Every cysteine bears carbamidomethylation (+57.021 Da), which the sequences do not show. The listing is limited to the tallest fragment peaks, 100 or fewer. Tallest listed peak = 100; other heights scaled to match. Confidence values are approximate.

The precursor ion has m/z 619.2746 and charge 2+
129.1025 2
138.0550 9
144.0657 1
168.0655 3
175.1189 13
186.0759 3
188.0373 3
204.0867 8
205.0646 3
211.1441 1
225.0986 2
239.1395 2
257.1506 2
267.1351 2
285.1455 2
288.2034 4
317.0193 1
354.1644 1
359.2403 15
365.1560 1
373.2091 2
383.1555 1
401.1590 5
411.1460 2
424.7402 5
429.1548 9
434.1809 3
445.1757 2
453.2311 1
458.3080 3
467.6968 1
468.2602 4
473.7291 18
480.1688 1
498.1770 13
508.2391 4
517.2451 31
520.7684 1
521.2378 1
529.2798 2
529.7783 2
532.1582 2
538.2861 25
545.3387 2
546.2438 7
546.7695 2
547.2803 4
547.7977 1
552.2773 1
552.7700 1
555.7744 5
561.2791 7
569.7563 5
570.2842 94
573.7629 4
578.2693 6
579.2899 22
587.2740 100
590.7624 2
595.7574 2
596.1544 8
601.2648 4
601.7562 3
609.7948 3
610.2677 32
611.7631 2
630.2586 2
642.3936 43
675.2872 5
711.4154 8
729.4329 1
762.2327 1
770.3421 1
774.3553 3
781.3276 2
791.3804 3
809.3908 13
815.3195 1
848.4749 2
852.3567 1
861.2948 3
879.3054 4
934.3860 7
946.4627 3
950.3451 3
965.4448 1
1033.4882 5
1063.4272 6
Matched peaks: 175.12 (y1 +R) | 288.20 (y2 +L) | 359.24 (y3 +A) | 458.31 (y4 +V) | 545.34 (y5 +S) | 642.39 (y6 +P) | 809.39 (y7 +S[Phospho]) | 473.73 (y8++ +H) | 1033.49 (y9 +S) | 517.25 (y9++) | 590.76 (y10++ +M[Oxidation]) | 205.06 (b2 +GM[Oxidation]) | 429.15 (b4 +SH) | 596.15 (b5 +S[Phospho]) | 879.31 (b8 +PSV) | 950.35 (b9 +A) | 1063.43 (b10 +L) | 711.42 (y7-H3PO4) | 791.38 (y7-H2O) | 848.47 (y8-H3PO4) | 424.74 (y8-H3PO4++) | 468.26 (y9-H3PO4++) | 508.24 (y9-H2O++) | 365.16 (b4-CH4SO) | 411.15 (b4-H2O) | 498.18 (b5-H3PO4) | 532.16 (b5-CH4SO) | 762.23 (b7-H2O) | 781.33 (b8-H3PO4) | 861.29 (b8-H2O) | 965.44 (b10-H3PO4) | 401.16 (a4) | 570.28 (parent-H3PO4++) | 587.27 (parent-CH4SO++) | 610.27 (parent-H2O++) | 225.10 (internal SH)
Putative peptide: GM[Oxidation]SHS[Phospho]PSVALR (prob. 99%)
Modifications: oxidation on M2 and phosphorylation on S5 | Chemical formula: C47H81N16O19PS | Monoisotopic mass: 1236.5322 Da | Precursor mass error: +2.0 ppm | Share of listed intensity explained: 72% | Organism: Mus musculus | Order not shown by the fragments: none

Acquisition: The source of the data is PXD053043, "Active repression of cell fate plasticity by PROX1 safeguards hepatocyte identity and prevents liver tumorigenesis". The sample under study is from Mus musculus. The enzyme used for digestion was trypsin. The instrument was Orbitrap Exploris 480, and the fragmentation method was HCD.